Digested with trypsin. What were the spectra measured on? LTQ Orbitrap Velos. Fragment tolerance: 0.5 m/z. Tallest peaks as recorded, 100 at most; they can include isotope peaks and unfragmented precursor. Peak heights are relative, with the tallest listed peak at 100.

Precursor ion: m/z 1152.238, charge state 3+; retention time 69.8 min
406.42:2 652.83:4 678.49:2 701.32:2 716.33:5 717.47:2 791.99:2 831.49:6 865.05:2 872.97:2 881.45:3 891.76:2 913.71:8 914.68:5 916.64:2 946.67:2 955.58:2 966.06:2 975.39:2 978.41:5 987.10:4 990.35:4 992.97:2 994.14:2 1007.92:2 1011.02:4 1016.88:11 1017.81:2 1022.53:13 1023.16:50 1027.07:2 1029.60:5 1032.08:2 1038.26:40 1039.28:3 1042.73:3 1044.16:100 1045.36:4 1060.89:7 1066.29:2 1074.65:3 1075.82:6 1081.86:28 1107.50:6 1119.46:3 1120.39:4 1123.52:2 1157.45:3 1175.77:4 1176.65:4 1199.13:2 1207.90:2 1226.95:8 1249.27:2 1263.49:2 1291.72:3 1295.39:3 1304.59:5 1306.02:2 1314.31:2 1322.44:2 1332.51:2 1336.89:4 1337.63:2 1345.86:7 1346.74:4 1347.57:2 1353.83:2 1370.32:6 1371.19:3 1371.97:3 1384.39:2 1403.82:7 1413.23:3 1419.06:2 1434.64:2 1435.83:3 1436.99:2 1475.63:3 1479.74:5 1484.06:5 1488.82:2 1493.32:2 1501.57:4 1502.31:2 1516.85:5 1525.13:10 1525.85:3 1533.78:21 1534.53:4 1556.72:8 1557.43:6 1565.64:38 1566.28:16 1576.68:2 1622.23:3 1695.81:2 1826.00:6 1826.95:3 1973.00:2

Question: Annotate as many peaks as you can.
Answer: 716.33 -> y6, 717.47 -> y6 isotope, 831.49 -> y7, 865.05 -> y15++, 1011.02 -> b18++, 1038.26 -> y28-H2O+++ or y28-NH3+++, 1044.16 -> y28+++, 1074.65 -> y9, 1081.86 -> y29+++ or b20-NH3++, 1107.50 -> y19++, 1157.45 -> y10-H2O, 1226.95 -> y21++, 1295.39 -> y22++, 1345.86 -> y23++, 1370.32 -> b25++, 1434.64 -> y13, 1525.13 -> b27++, 1556.72 -> y28-NH3++ or y28-H2O++, 1565.64 -> y28++, 1826.00 -> y16, 1826.95 -> y16 isotope, 1973.00 -> y17

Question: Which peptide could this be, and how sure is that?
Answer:
  LVIPGGIDTHTHLQFPFM(+15.99)GTTTKDDFYTGTK, 0.99

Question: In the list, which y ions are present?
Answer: y6, y7, y9, y13, y15, y16, y17, y19, y21, y22, y23 and y28.

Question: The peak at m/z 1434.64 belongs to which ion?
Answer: The signal at m/z 1434.64 corresponds to y13, namely the last 13 residues (GTTTKDDFYTGTK), charge 1+.

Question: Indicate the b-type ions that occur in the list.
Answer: b18, b25 and b27.